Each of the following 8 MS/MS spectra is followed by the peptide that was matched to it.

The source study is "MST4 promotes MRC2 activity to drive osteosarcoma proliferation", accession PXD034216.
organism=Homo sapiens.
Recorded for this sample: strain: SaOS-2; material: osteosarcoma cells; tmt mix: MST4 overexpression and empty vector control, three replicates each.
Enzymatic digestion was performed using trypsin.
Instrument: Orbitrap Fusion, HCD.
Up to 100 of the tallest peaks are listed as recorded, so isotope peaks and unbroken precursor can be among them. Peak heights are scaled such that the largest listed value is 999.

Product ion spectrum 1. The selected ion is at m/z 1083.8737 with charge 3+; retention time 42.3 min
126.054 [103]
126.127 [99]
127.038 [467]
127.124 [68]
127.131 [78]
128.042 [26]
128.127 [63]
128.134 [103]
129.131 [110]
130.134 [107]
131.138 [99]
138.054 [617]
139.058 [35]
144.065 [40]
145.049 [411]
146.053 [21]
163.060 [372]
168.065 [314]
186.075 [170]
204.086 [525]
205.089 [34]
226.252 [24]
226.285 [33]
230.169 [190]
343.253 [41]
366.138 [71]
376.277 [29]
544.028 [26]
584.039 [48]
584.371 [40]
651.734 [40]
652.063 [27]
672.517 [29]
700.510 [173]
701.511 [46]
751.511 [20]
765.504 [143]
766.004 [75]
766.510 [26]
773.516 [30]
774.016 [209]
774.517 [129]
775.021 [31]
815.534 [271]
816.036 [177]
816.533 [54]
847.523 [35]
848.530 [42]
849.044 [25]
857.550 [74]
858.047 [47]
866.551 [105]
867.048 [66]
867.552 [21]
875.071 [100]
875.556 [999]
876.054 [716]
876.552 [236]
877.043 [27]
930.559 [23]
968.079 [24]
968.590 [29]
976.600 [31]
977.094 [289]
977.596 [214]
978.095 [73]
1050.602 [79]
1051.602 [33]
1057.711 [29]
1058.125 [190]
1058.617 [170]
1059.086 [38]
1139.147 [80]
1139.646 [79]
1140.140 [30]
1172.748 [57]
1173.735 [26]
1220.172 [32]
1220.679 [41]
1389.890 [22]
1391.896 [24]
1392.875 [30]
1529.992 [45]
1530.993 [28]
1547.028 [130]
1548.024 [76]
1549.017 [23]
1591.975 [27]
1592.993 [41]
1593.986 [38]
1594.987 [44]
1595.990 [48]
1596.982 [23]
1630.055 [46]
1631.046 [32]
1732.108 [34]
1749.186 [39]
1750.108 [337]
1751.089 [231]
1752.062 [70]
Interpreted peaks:
- y1 +K(+229.16), 376.277
- y5, 847.523
- b1 +(+229.16)-L, 343.253
- b2 +K(+229.16), 700.510
- b5 +PLF, 1057.711
- a2, 672.517
- oxonium HexNAc fragment, 138.054
- oxonium HexNAc fragment, 144.065
- oxonium HexNAc-2H2O, 168.065
- oxonium HexNAc-H2O, 186.075
- oxonium HexNAc, 204.086
- oxonium HexHexNAc, 366.138
- Y1^3+, 584.039
- Y2^3+, 651.734
- Y0^2+, 774.016
- Y1^2+, 875.556
- Y2^2+, 977.094
- Y3^2+, 1058.125
- Y4^2+, 1139.147
- Y5^2+, 1220.172
- Y0, 1547.028
- Y1, 1750.108
- cleaved tag, 230.169
- reporter, 126.127
- reporter, 127.124
- reporter, 127.131
- reporter, 128.127
- reporter, 128.134
- reporter, 129.131
- reporter, 130.134
- reporter, 131.138
- oxonium HexNAc fragment M+1, 139.058
- oxonium HexNAc M+1, 205.089
- Y1^3+ M+1, 584.371
- Y2^3+ M+1, 652.063
- b2 M+1, 701.511
- Y0^2+ M+1, 774.517
- Y0^2+ M+2, 775.021
- Y1^2+ M+1, 876.054
- Y1^2+ M+2, 876.552
- Y2^2+ M+1, 977.596
- Y2^2+ M+2, 978.095
- Y4^2+ M+1, 1139.646
- Y4^2+ M+2, 1140.140
- Y5^2+ M+1, 1220.679
- Y0 M+1, 1548.024
- Y0 M+2, 1549.017
Possible identities:
  (+229.16)-LK(+229.16)PLFN(+1702.58)K(+229.16): 90%
Chemical formula: C130[13C]12H236N15[15N]3O65
Bond coverage: 4 of 6
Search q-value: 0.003
Precursor neutral mass: 3248.599 Da
Residues whose order the peaks leave open: P3-F5

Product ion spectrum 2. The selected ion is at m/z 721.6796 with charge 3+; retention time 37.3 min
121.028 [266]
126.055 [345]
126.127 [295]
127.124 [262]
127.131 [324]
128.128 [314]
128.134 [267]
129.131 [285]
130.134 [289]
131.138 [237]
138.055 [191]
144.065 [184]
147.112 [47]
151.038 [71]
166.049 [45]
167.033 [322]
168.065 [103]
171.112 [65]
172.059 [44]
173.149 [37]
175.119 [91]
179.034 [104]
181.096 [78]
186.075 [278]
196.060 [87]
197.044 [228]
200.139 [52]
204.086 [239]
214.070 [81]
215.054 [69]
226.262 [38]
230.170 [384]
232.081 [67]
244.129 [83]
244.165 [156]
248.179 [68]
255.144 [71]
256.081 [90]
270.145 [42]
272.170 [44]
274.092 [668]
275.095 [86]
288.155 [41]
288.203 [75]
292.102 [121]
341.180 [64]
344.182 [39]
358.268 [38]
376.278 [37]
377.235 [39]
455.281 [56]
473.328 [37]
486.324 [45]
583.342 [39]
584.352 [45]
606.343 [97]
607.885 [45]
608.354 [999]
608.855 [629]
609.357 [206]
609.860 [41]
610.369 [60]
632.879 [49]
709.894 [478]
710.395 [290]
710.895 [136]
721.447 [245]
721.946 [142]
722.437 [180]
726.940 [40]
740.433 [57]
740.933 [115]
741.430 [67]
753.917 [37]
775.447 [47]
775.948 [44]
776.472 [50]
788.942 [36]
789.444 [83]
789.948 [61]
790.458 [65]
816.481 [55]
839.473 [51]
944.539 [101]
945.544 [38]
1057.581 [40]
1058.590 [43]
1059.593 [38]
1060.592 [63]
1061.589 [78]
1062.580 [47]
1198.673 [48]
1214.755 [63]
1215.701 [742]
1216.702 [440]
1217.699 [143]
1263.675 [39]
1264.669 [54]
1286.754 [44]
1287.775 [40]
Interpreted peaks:
- y1 +R, 175.119
- y2 +P, 272.170
- y5 +PLQ, 610.369
- y7 +TQ, 839.473
- b1 +(+229.16)-F, 377.235
- b3 +TQ, 606.343
- b5 +PL, 816.481
- b6 +Q, 944.539
- y2-NH3, 255.144
- oxonium HexNAc fragment, 138.055
- oxonium HexNAc fragment, 144.065
- oxonium HexNAc-2H2O, 168.065
- oxonium HexNAc-H2O, 186.075
- oxonium HexNAc, 204.086
- oxonium NeuAc-H2O, 274.092
- oxonium NeuAc, 292.102
- Y0^2+, 608.354
- Y1^2+, 709.894
- Y0, 1215.701
- cleaved tag, 230.170
- reporter, 126.127
- reporter, 127.124
- reporter, 127.131
- reporter, 128.128
- reporter, 128.134
- reporter, 129.131
- reporter, 130.134
- reporter, 131.138
- oxonium NeuAc-H2O M+1, 275.095
- Y0^2+ M+1, 608.855
- Y0^2+ M+2, 609.357
- Y0^2+ M+3, 609.860
- Y1^2+ M+1, 710.395
- Y1^2+ M+2, 710.895
- b6 M+1, 945.544
- Y0 M+1, 1216.702
- Y0 M+2, 1217.699
Possible identities:
  (+229.16)-FT(+947.32)QPLQPR: 90%
Chemical formula: C89[13C]4H148N17[15N]O40
Bond coverage: 5 of 7
Precursor neutral mass: 2162.017 Da
Residues whose order the peaks leave open: T2-Q3, P4-L5

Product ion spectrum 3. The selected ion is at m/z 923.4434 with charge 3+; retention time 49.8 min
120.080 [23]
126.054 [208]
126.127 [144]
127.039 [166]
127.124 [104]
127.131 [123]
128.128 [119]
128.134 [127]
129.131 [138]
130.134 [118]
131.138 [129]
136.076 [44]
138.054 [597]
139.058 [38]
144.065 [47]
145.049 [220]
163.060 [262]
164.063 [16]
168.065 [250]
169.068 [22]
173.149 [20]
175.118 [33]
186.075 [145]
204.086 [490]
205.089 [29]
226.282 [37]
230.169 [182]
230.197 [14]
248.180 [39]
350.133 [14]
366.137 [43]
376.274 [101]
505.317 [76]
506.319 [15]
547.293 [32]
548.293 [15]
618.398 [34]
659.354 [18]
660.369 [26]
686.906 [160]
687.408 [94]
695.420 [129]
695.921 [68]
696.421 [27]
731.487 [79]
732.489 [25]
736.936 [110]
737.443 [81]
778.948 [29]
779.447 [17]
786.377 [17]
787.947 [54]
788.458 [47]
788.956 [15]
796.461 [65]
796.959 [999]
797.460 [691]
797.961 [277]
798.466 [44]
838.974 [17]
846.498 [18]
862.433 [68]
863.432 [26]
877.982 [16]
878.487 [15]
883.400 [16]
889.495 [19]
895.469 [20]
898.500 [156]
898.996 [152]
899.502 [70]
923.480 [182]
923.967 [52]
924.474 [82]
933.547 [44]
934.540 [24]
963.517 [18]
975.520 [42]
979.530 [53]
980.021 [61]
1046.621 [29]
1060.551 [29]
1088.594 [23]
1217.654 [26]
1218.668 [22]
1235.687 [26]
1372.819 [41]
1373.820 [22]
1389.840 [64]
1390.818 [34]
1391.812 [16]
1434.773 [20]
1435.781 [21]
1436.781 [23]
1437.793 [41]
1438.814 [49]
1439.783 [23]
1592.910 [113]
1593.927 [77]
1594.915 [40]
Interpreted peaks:
- y1 +K(+229.16), 376.274
- y2 +E, 505.317
- y3 +L, 618.398
- y4 +L, 731.487
- y5 +D, 846.498
- y6 +S, 933.547
- y7 +L, 1046.621
- b4, 659.354
- oxonium HexNAc fragment, 138.054
- oxonium HexNAc fragment, 144.065
- oxonium HexNAc-2H2O, 168.065
- oxonium HexNAc-H2O, 186.075
- oxonium HexNAc, 204.086
- oxonium HexHexNAc, 366.137
- Y0^2+, 695.420
- Y1^2+, 796.959
- Y2^2+, 898.500
- Y3^2+, 979.530
- Y4^2+, 1060.551
- Y0, 1389.840
- Y1, 1592.910
- cleaved tag, 230.169
- reporter, 126.127
- reporter, 127.124
- reporter, 127.131
- reporter, 128.128
- reporter, 128.134
- reporter, 129.131
- reporter, 130.134
- reporter, 131.138
- oxonium HexNAc fragment M+1, 139.058
- oxonium HexNAc-2H2O M+1, 169.068
- oxonium HexNAc M+1, 205.089
- y2 M+1, 506.319
- Y0^2+ M+1, 695.921
- Y0^2+ M+2, 696.421
- y4 M+1, 732.489
- Y1^2+ M+1, 797.460
- Y1^2+ M+2, 797.961
- Y1^2+ M+3, 798.466
- Y2^2+ M+1, 898.996
- Y2^2+ M+2, 899.502
- Y1 M+1, 1593.927
Possible identities:
  (+229.16)-N(+1378.48)LSDLLEK(+229.16): 90%
Chemical formula: C108[13C]8H196N14[15N]2O59
Bond coverage: 7 of 7
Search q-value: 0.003
Precursor neutral mass: 2767.308 Da
Residues whose order the peaks leave open: none

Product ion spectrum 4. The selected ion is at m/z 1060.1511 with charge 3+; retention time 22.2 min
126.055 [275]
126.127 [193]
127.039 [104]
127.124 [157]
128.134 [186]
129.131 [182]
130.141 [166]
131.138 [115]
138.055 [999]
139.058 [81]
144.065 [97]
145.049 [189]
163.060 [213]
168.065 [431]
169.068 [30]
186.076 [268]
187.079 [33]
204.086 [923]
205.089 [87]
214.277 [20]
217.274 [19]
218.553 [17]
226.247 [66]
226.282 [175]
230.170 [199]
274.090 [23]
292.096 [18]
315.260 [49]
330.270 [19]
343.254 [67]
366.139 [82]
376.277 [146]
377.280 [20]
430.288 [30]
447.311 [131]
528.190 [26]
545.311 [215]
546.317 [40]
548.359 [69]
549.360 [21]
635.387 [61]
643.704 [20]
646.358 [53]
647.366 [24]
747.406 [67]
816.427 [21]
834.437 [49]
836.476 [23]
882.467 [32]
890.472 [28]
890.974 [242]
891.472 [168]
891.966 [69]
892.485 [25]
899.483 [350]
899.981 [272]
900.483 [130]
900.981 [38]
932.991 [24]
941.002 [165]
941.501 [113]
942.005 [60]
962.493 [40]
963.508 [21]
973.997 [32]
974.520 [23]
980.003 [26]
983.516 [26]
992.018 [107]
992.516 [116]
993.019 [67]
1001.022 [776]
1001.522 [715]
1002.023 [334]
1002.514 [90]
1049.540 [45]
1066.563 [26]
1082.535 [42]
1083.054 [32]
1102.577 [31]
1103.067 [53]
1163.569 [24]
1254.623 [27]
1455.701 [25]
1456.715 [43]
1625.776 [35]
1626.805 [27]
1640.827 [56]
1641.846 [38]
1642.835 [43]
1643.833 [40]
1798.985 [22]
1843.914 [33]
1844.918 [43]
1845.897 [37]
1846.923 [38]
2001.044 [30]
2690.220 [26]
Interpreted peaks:
- y1 +K(+229.16), 376.277
- y2 +A, 447.311
- y3 +T, 548.359
- y4 +S, 635.387
- y12, 1455.701
- b1 +(+229.16)-L, 343.254
- b2 +S, 430.288
- b3 +D, 545.311
- b4 +T, 646.358
- b5 +T, 747.406
- b6 +S, 834.437
- b7 +Q, 962.493
- b8 +S, 1049.540
- b9 +N, 1163.569
- b6-H2O, 816.427
- a1, 315.260
- oxonium HexNAc fragment, 138.055
- oxonium HexNAc fragment, 144.065
- oxonium HexNAc-2H2O, 168.065
- oxonium HexNAc-H2O, 186.076
- oxonium HexNAc, 204.086
- oxonium HexHexNAc, 366.139
- oxonium Hex2HexNAc, 528.190
- Y0^2+, 899.483
- Y1^2+, 1001.022
- Y1, 2001.044
- cleaved tag, 230.170
- reporter, 126.127
- reporter, 127.124
- reporter, 128.134
- reporter, 129.131
- reporter, 130.141
- reporter, 131.138
- oxonium HexNAc fragment M+1, 139.058
- oxonium HexNAc-2H2O M+1, 169.068
- oxonium HexNAc-H2O M+1, 187.079
- oxonium HexNAc M+1, 205.089
- y1 M+1, 377.280
- b3 M+1, 546.317
- y3 M+1, 549.360
- b4 M+1, 647.366
- Y0^2+ M+1, 899.981
- Y0^2+ M+2, 900.483
- Y0^2+ M+3, 900.981
- Y1^2+ M+1, 1001.522
- Y1^2+ M+2, 1002.023
- y12 M+1, 1456.715
Possible identities:
  (+229.16)-LSDTTSQSN(+1378.48)STAK(+229.16) as its M+2 isotope: 90%
Chemical formula: C120[13C]8H216N20[15N]2O69
Bond coverage: 12 of 12
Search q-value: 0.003
Precursor neutral mass: 3177.431 Da (M+2 peak)
Residues whose order the peaks leave open: none

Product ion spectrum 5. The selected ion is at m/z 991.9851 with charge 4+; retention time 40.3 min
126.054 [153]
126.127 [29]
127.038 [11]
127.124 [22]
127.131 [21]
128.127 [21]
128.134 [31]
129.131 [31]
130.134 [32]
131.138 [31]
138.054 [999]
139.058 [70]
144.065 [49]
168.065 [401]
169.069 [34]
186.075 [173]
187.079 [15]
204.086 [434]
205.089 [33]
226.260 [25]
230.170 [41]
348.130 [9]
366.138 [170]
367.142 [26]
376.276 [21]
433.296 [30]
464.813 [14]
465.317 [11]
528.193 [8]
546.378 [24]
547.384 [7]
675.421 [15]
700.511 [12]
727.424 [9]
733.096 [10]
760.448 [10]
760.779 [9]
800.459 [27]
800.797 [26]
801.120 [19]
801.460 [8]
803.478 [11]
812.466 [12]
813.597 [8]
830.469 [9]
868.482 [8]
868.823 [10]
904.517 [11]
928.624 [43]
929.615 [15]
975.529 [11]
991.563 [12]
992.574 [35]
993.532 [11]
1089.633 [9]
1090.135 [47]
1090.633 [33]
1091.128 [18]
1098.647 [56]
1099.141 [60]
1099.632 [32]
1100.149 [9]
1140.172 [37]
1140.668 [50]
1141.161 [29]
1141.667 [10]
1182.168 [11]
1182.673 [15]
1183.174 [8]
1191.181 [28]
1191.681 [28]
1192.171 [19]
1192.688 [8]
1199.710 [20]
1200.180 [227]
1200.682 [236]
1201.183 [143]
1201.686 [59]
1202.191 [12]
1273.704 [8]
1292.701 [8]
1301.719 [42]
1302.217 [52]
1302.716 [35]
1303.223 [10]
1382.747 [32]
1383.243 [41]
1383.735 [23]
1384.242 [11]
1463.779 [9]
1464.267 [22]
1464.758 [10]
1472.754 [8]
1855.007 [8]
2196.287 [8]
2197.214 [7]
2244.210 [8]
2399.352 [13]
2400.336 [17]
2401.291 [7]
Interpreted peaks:
- y1 +K(+229.16), 376.276
- y2 +G, 433.296
- y3 +L, 546.378
- y4 +E, 675.421
- y5 +Q, 803.478
- y6 +T, 904.517
- b2 +(+229.16)-IK(+229.16), 700.511
- b4 +LD, 928.624
- b4^2+, 464.813
- oxonium HexNAc fragment, 138.054
- oxonium HexNAc fragment, 144.065
- oxonium HexNAc-2H2O, 168.065
- oxonium HexNAc-H2O, 186.075
- oxonium HexNAc, 204.086
- oxonium HexHexNAc, 366.138
- Y1^3+, 800.459
- Y0^2+, 1098.647
- Y1^2+, 1200.180
- Y2^2+, 1301.719
- Y3^2+, 1382.747
- Y1, 2399.352
- cleaved tag, 230.170
- reporter, 126.127
- reporter, 127.124
- reporter, 127.131
- reporter, 128.127
- reporter, 128.134
- reporter, 129.131
- reporter, 130.134
- reporter, 131.138
- oxonium HexNAc fragment M+1, 139.058
- oxonium HexNAc-2H2O M+1, 169.069
- oxonium HexNAc-H2O M+1, 187.079
- oxonium HexNAc M+1, 205.089
- oxonium HexHexNAc M+1, 367.142
- b4^2+ M+1, 465.317
- y3 M+1, 547.384
- Y1^3+ M+1, 800.797
- Y0^2+ M+1, 1099.141
- Y1^2+ M+1, 1200.682
- Y1^2+ M+2, 1201.183
- Y1^2+ M+3, 1201.686
- Y2^2+ M+1, 1302.217
- Y2^2+ M+2, 1302.716
- Y2^2+ M+3, 1303.223
- Y3^2+ M+1, 1383.243
- Y3^2+ M+2, 1383.735
- Y3^2+ M+3, 1384.242
- Y1 M+1, 2400.336
Possible identities:
  (+229.16)-IK(+229.16)LDNYSTQELGK(+229.16), glycosylated (about 1769 Da of glycan, composition uncertain): 90%
Precursor neutral mass: 3963.911 Da

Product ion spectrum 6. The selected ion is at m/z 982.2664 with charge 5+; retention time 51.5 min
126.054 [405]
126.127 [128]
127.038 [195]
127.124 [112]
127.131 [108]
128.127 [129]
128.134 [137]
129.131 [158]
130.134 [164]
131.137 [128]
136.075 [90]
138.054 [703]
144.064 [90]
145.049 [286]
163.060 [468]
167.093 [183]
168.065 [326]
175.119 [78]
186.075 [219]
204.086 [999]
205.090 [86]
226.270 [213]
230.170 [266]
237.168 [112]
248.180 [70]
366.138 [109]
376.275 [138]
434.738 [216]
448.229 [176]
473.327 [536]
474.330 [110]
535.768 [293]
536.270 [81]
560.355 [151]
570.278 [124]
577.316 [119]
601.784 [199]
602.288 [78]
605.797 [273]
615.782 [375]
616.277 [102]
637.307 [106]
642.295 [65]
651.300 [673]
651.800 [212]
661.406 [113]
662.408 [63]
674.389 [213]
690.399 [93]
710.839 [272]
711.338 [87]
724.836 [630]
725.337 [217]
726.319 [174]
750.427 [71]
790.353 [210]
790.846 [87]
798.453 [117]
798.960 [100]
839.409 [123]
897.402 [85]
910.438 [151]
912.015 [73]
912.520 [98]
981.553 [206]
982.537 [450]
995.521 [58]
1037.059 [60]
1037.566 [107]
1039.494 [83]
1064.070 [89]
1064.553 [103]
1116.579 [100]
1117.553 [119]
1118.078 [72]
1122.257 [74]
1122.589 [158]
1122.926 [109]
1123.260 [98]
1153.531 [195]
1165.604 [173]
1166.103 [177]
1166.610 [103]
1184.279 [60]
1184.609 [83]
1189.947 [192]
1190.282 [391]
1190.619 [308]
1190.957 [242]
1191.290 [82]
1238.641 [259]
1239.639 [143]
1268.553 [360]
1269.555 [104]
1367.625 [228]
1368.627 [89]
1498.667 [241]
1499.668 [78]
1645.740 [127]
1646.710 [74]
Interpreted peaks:
- y1 +K(+229.16), 376.275
- y2 +P, 473.327
- y2^2+, 237.168
- y3 +S, 560.355
- y4 +T, 661.406
- y9, 1238.641
- y10^2+ +K(+229.16), 798.453
- y12^2+ +NL, 912.015
- y14^2+ +SY, 1037.059
- b3 +(+229.16)-FAE, 577.316
- b4 +I, 690.399
- b15^2+, 1064.070
- a4, 662.408
- oxonium HexNAc fragment, 138.054
- oxonium HexNAc fragment, 144.064
- oxonium HexNAc-2H2O, 168.065
- oxonium HexNAc-H2O, 186.075
- oxonium HexNAc, 204.086
- oxonium HexHexNAc, 366.138
- Y0^3+, 1122.257
- Y1^3+, 1189.947
- imm. Y, 136.075
- cleaved tag, 230.170
- reporter, 126.127
- reporter, 127.124
- reporter, 127.131
- reporter, 128.127
- reporter, 128.134
- reporter, 129.131
- reporter, 130.134
- reporter, 131.137
- oxonium HexNAc M+1, 205.090
- y2 M+1, 474.330
- y10^2+ M+1, 798.960
- y12^2+ M+1, 912.520
- y14^2+ M+1, 1037.566
- Y0^3+ M+1, 1122.589
- Y0^3+ M+2, 1122.926
- Y0^3+ M+3, 1123.260
- Y1^3+ M+1, 1190.282
- Y1^3+ M+2, 1190.619
- Y1^3+ M+3, 1190.957
- y9 M+1, 1239.639
Possible identities:
  (+229.16)-FAEINGSALC(+57.02)SYNLK(+229.16)PSEYTTSPK(+229.16) carrying about 1541 Da of N-glycan of unsettled composition, taking the precursor as the M+2 isotope peak: 90%
Precursor neutral mass: 4906.296 Da

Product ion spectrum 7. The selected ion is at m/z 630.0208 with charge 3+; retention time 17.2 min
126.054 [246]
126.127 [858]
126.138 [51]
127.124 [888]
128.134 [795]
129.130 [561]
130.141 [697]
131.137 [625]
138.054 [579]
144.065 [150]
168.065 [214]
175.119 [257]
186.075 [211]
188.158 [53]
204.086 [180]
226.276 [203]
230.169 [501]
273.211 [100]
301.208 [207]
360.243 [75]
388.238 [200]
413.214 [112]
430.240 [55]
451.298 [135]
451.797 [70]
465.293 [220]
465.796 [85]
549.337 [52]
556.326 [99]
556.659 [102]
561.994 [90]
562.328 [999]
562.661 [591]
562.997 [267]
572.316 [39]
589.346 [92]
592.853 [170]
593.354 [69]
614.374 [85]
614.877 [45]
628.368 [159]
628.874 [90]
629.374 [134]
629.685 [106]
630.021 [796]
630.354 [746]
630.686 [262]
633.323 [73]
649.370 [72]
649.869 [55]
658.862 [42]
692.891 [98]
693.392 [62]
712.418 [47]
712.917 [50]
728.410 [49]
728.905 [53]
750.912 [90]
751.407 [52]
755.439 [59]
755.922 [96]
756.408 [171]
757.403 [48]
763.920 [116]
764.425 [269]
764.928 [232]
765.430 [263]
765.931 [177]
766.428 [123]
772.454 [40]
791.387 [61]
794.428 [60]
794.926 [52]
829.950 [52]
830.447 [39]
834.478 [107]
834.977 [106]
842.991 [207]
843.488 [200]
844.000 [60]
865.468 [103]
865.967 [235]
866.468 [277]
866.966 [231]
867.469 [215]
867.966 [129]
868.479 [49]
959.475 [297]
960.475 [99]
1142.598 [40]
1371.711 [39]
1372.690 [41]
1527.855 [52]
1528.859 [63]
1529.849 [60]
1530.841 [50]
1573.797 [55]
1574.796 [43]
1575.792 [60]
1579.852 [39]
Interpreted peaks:
- y1 +R, 175.119
- y4 +PAS, 430.240
- y8, 756.408
- y11^2+ +PSK(+229.16), 649.370
- y12^2+ +S, 692.891
- b1 +(+229.16)-A, 301.208
- b2 +S, 388.238
- b4 +PS, 572.316
- b5^2+ +K(+229.16), 465.293
- b7^2+ +PA, 549.337
- b8^2+ +S, 592.853
- b9^2+ +A, 628.368
- b11^2+ +PA, 712.418
- b12^2+ +S, 755.922
- y4-NH3, 413.214
- a1, 273.211
- a2, 360.243
- oxonium HexNAc fragment, 138.054
- oxonium HexNAc fragment, 144.065
- oxonium HexNAc-2H2O, 168.065
- oxonium HexNAc-H2O, 186.075
- oxonium HexNAc, 204.086
- Y0^3+, 562.328
- Y0^2+, 842.991
- precursor^3+, 630.021
- cleaved tag, 230.169
- reporter, 126.127
- reporter, 127.124
- reporter, 128.134
- reporter, 129.130
- reporter, 130.141
- reporter, 131.137
- b5^2+ M+1, 465.796
- Y0^3+ M+1, 562.661
- Y0^3+ M+2, 562.997
- b8^2+ M+1, 593.354
- b9^2+ M+1, 628.874
- b9^2+ M+2, 629.374
- precursor^3+ M+1, 630.354
- precursor^3+ M+2, 630.686
- y11^2+ M+1, 649.869
- y12^2+ M+1, 693.392
- b11^2+ M+1, 712.917
- Y0^2+ M+1, 843.488
Possible identities:
  (+229.16)-ASPSK(+229.16)PASAPASR with O-linked sugar of composition HexNAc1 (+203.079 Da) (unlocalised): 90%
Precursor neutral mass: 1887.041 Da

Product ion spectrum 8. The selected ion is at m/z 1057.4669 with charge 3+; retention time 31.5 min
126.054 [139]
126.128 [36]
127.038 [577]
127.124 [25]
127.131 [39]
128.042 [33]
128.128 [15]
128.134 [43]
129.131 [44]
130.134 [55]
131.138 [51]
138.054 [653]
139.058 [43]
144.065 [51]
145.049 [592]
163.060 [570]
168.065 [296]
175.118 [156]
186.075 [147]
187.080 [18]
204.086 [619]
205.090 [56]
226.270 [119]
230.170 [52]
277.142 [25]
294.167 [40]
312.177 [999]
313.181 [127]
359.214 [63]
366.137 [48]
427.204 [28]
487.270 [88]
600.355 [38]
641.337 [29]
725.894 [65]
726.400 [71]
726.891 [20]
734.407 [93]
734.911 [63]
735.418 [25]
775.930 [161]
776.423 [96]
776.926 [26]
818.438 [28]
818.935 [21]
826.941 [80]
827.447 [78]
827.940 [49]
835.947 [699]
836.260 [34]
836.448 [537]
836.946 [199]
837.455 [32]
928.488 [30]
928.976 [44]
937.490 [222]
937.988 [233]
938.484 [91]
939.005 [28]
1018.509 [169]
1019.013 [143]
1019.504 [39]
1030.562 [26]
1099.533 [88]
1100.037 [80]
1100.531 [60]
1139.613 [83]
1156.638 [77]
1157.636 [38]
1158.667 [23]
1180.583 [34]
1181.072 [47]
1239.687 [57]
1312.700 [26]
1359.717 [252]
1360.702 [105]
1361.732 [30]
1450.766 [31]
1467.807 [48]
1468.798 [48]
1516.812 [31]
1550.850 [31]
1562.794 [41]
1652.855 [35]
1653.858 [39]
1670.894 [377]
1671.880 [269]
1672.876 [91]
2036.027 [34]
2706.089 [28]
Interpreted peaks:
- y1 +R, 175.118
- y2 +H, 312.177
- y3 +D, 427.204
- y5 +TL, 641.337
- b1 +(+229.16)-E, 359.214
- b2 +Q, 487.270
- b3 +I, 600.355
- b8, 1156.638
- y2-H2O, 294.167
- b8-NH3, 1139.613
- oxonium HexNAc fragment, 138.054
- oxonium HexNAc fragment, 144.065
- oxonium HexNAc-2H2O, 168.065
- oxonium HexNAc-H2O, 186.075
- oxonium HexNAc, 204.086
- oxonium HexHexNAc, 366.137
- Y0^2+, 734.407
- Y1^2+, 835.947
- Y2^2+, 937.490
- Y3^2+, 1018.509
- Y4^2+, 1099.533
- Y0, 1467.807
- Y1, 1670.894
- Y3, 2036.027
- cleaved tag, 230.170
- reporter, 126.128
- reporter, 127.124
- reporter, 127.131
- reporter, 128.128
- reporter, 128.134
- reporter, 129.131
- reporter, 130.134
- reporter, 131.138
- oxonium HexNAc fragment M+1, 139.058
- oxonium HexNAc-H2O M+1, 187.080
- oxonium HexNAc M+1, 205.090
- y2 M+1, 313.181
- Y0^2+ M+1, 734.911
- Y0^2+ M+2, 735.418
- Y1^2+ M+1, 836.448
- Y1^2+ M+2, 836.946
- Y1^2+ M+3, 837.455
- Y2^2+ M+1, 937.988
- Y2^2+ M+2, 938.484
- Y3^2+ M+1, 1019.013
- Y4^2+ M+1, 1100.037
- Y4^2+ M+2, 1100.531
- b8 M+1, 1157.636
Possible identities:
  (+229.16)-EQIN(+1702.58)ITLDHR: 90%
Chemical formula: C124[13C]4H213N20[15N]O70
Bond coverage: 7 of 9
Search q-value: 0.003
Precursor neutral mass: 3169.379 Da
Residues whose order the peaks leave open: N4-I5, T6-L7